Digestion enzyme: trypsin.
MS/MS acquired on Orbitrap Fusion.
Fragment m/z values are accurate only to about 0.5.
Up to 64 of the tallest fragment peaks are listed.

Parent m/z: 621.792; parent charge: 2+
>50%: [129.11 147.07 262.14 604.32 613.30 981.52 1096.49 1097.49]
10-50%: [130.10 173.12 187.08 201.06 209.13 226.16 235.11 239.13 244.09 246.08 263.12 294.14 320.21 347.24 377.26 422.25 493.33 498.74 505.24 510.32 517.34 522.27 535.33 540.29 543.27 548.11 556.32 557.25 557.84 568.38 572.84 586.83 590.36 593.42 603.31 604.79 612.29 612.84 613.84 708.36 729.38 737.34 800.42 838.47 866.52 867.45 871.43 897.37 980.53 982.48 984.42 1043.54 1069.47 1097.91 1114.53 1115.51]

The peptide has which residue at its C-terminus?
Residue: lysine (K).

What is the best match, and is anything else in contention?
RYPQYSADDK
Confidence in the match: 0.99

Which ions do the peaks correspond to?
147.07 (y1) | 262.14 (y2) | 377.26 (y3) | 535.33 (y5) | 320.21 (b2) | 708.36 (b5) | 866.52 (b7) | 981.52 (b8) | 1096.49 (b9) | 129.11 (a1) | 517.34 (a4) | 838.47 (a7) | 612.84 (p-H2O²⁺) | 867.45 (b7 M+1) | 982.48 (b8 M+1)

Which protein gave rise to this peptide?
Uncharacterized protein (Nmar_0362, A9A474), residues 12 to 21.

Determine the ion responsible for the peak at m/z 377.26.
The peak at m/z 377.26 comes from y3, that is, the last 3 residues (DDK), charge 1+.